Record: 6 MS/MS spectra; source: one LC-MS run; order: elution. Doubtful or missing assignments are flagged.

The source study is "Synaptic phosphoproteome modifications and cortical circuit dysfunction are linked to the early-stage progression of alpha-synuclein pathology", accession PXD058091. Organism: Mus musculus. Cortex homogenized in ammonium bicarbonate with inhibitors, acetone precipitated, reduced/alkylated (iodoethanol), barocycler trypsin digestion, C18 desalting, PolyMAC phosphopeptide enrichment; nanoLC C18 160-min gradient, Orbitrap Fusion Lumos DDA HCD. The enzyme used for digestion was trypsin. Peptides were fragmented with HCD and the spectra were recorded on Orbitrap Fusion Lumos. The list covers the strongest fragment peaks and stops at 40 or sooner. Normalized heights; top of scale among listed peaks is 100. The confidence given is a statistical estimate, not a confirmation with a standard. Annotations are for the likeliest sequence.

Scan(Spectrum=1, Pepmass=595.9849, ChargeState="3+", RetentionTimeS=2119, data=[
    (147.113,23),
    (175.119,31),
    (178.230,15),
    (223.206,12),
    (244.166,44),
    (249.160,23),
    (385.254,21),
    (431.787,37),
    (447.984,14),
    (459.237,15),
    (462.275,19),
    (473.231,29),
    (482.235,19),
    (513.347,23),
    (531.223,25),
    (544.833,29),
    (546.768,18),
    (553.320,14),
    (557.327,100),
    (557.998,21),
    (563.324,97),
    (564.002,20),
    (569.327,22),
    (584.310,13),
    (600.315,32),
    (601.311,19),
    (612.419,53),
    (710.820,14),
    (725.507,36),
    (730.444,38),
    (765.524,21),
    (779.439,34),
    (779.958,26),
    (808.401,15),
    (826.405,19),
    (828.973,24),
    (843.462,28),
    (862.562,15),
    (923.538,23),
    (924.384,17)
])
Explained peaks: y1 at 175.119, y3 at 385.254, y7(2+) at 431.787, b9-H3PO4(2+) at 482.235, y4 at 513.347, b9(2+) at 531.223, y9(2+) at 544.833, parent-H3PO4(3+) at 563.324, b6-H3PO4 at 600.315, y5 at 612.419, y6 at 725.507, b8-H3PO4 at 826.405, y7 at 862.562, b8 at 924.384
Call: RTSVSS(+79.97)PEHLVKPLR
Confidence: toss-up, 45%
Competing matches: RTSVS(+79.97)SPEHLVKPLR (long shot, 25%); RTS(+79.97)VSSPEHLVKPLR (long shot, 15%); RT(+79.97)SVSSPEHLVKPLR (long shot, 10%)
Too few site-determining ions to place the modification firmly.
Measured neutral mass: 1784.933 Da

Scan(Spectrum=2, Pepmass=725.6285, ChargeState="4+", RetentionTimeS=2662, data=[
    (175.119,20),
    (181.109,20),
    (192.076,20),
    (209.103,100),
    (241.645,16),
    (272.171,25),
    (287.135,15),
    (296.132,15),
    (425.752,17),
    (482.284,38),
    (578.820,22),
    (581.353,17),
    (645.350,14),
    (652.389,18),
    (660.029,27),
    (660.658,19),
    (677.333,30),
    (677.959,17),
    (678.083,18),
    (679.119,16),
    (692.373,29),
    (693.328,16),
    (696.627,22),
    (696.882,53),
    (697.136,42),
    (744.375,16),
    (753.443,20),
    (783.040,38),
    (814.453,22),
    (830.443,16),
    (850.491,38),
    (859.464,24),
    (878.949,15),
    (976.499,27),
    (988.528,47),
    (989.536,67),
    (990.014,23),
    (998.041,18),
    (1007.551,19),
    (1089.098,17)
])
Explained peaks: y1 at 175.119, a2 at 181.109, b2 at 209.103, y4(2+) at 241.645, int(SAQ) at 287.135, b3 at 296.132, y8(2+) at 425.752, y4 at 482.284, y5 at 581.353, y6 at 652.389, y7 at 753.443, b15(2+) at 814.453, y8 at 850.491, y19-H3PO4(2+) at 998.041
Call: AHSAQIAKPIRPGHYPASS(+79.97)PTAVHAVR
Confidence: likely, 70%
Competing matches: AHSAQIAKPIRPGHYPAS(+79.97)SPTAVHAVR (long shot, 15%)
Too few site-determining ions to place the modification firmly.
Measured neutral mass: 2898.485 Da

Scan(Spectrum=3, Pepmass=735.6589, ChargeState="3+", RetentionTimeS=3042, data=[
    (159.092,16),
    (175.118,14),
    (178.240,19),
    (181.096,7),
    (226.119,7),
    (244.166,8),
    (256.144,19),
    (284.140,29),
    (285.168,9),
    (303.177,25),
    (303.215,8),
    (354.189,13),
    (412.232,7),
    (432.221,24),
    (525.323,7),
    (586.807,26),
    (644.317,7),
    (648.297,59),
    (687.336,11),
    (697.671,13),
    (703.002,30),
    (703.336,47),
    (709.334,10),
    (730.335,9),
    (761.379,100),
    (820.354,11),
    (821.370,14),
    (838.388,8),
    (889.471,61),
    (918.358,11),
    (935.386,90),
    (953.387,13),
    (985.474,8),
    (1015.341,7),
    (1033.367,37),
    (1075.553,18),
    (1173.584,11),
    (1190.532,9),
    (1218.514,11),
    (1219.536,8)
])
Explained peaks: Imm-W at 159.092, y1 at 175.118, int(PW-CO) at 256.144, int(PW) at 284.140, b2 at 285.168, y2 at 303.177, b3-H3PO4 at 354.189, int(PWK) at 412.232, y3 at 432.221, int(PWKI) at 525.323, y9(2+) at 586.807, y10(2+) at 644.317, y5 at 648.297, parent-H3PO4(3+) at 703.002, parent-H3PO4(3+)+i at 703.336, y6 at 761.379, b7-H3PO4 at 820.354, b14-H3PO4(2+) at 838.388, y7 at 889.471, b8-H3PO4 at 935.386, b8-H2O at 1015.341, b8 at 1033.367, y8 at 1075.553, b10-H3PO4 at 1218.514
Call: RQS(+79.97)SSYEDPWKITDEQR
Confidence: toss-up, 60%
Competing matches: RQSS(+79.97)SYEDPWKITDEQR (long shot, 20%); RQSSS(+79.97)YEDPWKITDEQR (long shot, 15%)
Too few site-determining ions to place the modification firmly.
Measured neutral mass: 2203.955 Da

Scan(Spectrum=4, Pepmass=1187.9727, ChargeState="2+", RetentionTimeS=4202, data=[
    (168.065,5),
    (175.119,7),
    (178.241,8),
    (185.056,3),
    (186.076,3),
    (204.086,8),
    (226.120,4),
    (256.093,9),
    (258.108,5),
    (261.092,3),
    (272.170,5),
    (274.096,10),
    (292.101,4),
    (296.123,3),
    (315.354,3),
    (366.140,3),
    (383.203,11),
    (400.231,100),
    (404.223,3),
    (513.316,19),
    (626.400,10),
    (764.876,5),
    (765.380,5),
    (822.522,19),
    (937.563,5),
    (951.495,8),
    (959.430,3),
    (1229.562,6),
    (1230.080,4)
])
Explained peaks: y1 at 175.119, b2-H3PO4 at 185.056, int(PGA) at 226.120, b3-H3PO4 at 256.093, y4-NH3 at 383.203, y4 at 400.231, y5 at 513.316, y6 at 626.400, y8 at 822.522
Call: DS(+79.97)ALQDTDDS(+79.97)DDDPVLIPGAR
Confidence: toss-up, 60%
Competing matches: DS(+79.97)ALQDT(+79.97)DDSDDDPVLIPGAR (long shot, 15%); DSALQDT(+79.97)DDS(+79.97)DDDPVLIPGAR (long shot, 10%)
Too few site-determining ions to place the modification firmly.
Measured neutral mass: 2373.931 Da

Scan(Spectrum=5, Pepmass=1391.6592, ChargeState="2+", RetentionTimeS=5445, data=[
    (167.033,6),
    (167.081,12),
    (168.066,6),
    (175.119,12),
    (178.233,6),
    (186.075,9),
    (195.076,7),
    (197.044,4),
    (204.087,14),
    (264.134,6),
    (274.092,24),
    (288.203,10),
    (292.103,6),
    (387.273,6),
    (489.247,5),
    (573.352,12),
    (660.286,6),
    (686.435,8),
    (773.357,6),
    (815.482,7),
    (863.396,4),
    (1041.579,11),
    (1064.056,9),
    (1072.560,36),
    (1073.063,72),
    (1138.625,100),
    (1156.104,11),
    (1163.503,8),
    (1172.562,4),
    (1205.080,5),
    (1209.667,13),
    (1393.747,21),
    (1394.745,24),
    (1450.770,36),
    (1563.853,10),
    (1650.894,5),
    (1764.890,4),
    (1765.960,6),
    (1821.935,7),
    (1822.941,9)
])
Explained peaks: y1 at 175.119, y2 at 288.203, y3 at 387.273, y4 at 573.352, y5 at 686.435, y6 at 815.482, b9-H3PO4 at 863.396, y8 at 1041.579, y21-NH3(2+) at 1064.056, y21(2+) at 1072.560, y21(2+)+i at 1073.063, y9 at 1138.625, y10 at 1209.667, y12 at 1393.747, y12+i at 1394.745, y13 at 1450.770, y14 at 1563.853, y15 at 1650.894, y18 at 1821.935, y18+i at 1822.941
Call: TGSEPS(+79.97)PPQGGGSLGPSAPPEEIWVLR
Confidence: toss-up, 50%
Competing matches: TGS(+79.97)EPSPPQGGGSLGPSAPPEEIWVLR (long shot, 30%); T(+79.97)GSEPSPPQGGGSLGPSAPPEEIWVLR (long shot, 15%)
Too few site-determining ions to place the modification firmly.
Measured neutral mass: 2781.304 Da

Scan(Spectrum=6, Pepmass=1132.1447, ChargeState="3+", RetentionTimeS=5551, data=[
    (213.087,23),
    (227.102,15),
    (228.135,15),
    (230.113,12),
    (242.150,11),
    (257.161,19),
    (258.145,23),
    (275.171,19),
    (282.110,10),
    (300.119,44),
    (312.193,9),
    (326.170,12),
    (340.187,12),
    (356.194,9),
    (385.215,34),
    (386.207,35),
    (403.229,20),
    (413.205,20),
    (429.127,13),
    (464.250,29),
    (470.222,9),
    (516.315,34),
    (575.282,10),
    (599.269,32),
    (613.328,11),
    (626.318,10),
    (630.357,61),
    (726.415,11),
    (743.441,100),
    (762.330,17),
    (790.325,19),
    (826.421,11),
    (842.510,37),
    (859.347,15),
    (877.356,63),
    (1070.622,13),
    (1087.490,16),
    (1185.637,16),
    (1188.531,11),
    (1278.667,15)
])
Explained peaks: int(PD) at 213.087, int(LN) at 228.135, int(TQ) at 230.113, int(LQ) at 242.150, y2-H2O at 257.161, y2-NH3 at 258.145, y2 at 275.171, b3-H2O at 282.110, b3 at 300.119, int(PLT) at 312.193, int(PDL) at 326.170, int(NLQ) at 356.194, y3-NH3 at 386.207, y3 at 403.229, b4 at 413.205, b5 at 470.222, y4 at 516.315, b6 at 599.269, y5-NH3 at 613.328, int(PLTQAD) at 626.318, y5 at 630.357, y6-NH3 at 726.415, y6 at 743.441, b7 at 762.330, y7 at 842.510, b8-H2O at 859.347, b8 at 877.356, y9 at 1070.622, b10 at 1087.490, y10 at 1185.637, b11 at 1188.531
Call: SPDLGEYDPLTQADS(+79.97)DES(+79.97)EDDLVLNLQQK
Confidence: very likely, 85%
Competing matches: SPDLGEYDPLT(+79.97)QADSDES(+79.97)EDDLVLNLQQK (long shot, 10%); SPDLGEYDPLT(+79.97)QADS(+79.97)DESEDDLVLNLQQK (long shot, 5%)
Too few site-determining ions to place the modification firmly.
PTMs: phosphorylation on S15 and phosphorylation on S18
Monoisotopic mass: 3393.4062 Da
Error: +1.8 ppm
Measured neutral mass: 3393.412 Da
Residues the ladder does not order: S1-D3, P9-L10, Q12-E19, D21-L22, Q28-K29